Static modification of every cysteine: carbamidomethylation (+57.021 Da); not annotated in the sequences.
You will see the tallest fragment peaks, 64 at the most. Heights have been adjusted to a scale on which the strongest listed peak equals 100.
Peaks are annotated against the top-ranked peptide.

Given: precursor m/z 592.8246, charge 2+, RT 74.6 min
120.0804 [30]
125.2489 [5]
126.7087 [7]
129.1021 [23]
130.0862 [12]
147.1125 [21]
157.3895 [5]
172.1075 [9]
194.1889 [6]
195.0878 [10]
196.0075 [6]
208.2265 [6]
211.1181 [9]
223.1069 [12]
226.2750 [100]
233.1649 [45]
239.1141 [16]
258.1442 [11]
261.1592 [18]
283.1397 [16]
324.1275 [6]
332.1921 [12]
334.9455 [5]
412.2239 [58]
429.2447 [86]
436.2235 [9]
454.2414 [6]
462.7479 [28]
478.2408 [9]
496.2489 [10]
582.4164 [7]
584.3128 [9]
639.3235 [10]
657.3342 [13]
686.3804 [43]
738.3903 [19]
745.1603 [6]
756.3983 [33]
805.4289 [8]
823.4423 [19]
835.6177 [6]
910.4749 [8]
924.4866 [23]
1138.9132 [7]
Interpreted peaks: 147.11 [y1], 332.19 [y3], 429.24 [y4], 686.38 [y7], 823.44 [y8], 412.22 [y8++], 924.49 [y9], 462.75 [y9++], 261.16 [b2], 657.33 [b6], 756.40 [b7], 910.47 [b9], 129.10 [y1-H2O], 130.09 [y1-NH3], 258.14 [y2-NH3], 805.43 [y8-H2O], 639.32 [b6-H2O], 738.39 [b7-H2O], 233.16 [a2], 584.31 [p-NH3++], 195.09 [internal HG], 211.12 [internal TH-CO], 239.11 [internal TH], 283.14 [internal PGQ], 120.08 [Imm-F]
Peptide: FLTHGTVPGQK (almost certain)
Mods: none; Intensity explained: 72%; Backbone bonds with an ion: 8 of 10; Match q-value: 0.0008; Protein: TROVE domain-containing protein (CHLRE_17g726850v5, A0A2K3CQP7); Residues: 371-381; Protein's organism: Chlamydomonas reinhardtii; Neutral mass: 1183.635 Da; Termini: one end was not made by the enzyme; Residues the ladder does not order: F1-L2, G5-T6

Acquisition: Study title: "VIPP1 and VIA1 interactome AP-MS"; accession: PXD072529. Species in the dataset: Synechocystis sp. PCC 6803 and Chlamydomonas reinhardtii. Sample details: extract: co-immunoprecipitation eluate, in-gel trypsin digest. Proteolysis: trypsin. Fragmentation type: HCD.